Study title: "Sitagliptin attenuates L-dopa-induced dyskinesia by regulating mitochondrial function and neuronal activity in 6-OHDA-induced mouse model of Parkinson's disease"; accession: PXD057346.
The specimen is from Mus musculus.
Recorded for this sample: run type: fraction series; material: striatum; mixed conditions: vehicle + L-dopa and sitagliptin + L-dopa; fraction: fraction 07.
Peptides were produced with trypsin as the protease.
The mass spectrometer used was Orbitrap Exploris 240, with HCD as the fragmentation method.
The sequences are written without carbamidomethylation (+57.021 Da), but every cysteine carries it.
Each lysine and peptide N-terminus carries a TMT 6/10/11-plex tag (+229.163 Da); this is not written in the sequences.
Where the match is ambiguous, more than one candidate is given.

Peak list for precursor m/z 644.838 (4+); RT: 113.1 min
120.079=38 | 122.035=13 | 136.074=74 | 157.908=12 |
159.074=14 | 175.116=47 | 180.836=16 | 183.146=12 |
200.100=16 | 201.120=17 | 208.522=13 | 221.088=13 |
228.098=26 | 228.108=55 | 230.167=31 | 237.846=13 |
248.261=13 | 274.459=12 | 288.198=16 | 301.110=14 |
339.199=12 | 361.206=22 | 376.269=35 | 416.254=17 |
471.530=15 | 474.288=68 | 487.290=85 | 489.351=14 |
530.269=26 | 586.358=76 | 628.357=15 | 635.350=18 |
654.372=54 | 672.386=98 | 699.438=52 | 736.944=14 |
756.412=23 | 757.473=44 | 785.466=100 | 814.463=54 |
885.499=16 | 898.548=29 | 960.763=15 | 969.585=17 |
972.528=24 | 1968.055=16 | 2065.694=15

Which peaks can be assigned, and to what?
175.116 y(1) +R, 288.198 y(2) +L, 416.254 y(3) +Q, 487.290 y(4) +A, 586.358 y(5) +V, 699.438 y(6) +L, 814.463 y(7) +D, 885.499 y(8) +A, 972.528 y(9) +S, 361.206 b(1) +M, 474.288 b(2) +L, 672.386 b(4) +PT, 785.466 b(5) +I, 898.548 b(6) +I, 969.585 b(7) +A, 654.372 b(4)-H2O, 757.473 a(5), 159.074 internal-SA, 200.100 internal-AQ, 221.088 internal-GY, 301.110 internal-ADN, 136.074 immonium Y, 230.167 whole tag

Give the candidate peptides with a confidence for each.
MLPTIIADNAGYDSADLVAQLR, probability 0.99

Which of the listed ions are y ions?
y1, y2, y3, y4, y5, y6, y7, y8 and y9.

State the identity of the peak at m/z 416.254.
m/z 416.254 is assigned as y(3), that is, the last 3 residues (QLR), charge 1+.